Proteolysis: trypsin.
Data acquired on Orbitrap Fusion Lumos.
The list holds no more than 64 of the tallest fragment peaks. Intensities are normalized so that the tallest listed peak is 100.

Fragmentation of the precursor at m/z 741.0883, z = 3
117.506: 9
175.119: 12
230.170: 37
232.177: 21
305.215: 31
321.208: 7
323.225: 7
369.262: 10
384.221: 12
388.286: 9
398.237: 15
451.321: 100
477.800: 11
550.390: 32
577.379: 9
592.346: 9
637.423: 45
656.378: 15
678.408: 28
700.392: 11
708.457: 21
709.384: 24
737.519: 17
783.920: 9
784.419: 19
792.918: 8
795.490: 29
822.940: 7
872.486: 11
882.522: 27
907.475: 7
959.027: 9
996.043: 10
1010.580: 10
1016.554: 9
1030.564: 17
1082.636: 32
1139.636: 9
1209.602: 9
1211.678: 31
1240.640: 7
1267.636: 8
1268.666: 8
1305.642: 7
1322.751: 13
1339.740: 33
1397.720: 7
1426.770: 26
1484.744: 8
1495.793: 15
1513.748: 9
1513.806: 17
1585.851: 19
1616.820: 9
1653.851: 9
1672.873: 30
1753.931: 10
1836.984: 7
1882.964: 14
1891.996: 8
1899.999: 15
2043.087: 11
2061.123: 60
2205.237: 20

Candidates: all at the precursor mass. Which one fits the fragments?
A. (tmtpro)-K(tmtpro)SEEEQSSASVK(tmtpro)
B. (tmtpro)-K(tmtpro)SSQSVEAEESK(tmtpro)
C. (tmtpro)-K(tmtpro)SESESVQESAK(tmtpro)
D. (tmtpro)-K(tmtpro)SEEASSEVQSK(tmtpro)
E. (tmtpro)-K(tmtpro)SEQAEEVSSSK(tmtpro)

Answer: A

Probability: 99%
Assignments: {"y1": 451.321, "y2": 550.390, "y3": 637.423, "y4": 708.457, "y5": 795.490, "y6": 882.522, "y7": 1010.580, "y8": 1139.636, "y9": 1268.666, "y10": 1397.720, "y11": 1484.744, "b1": 737.519, "b1^2+": 369.262, "b4": 1082.636, "b5": 1211.678, "b6": 1339.740, "b7": 1426.770, "b8": 1513.806, "b9^2+": 792.918, "b8-H2O": 1495.793, "b9-H2O^2+": 783.920, "b10-H2O": 1653.851, "intact tag": 305.215}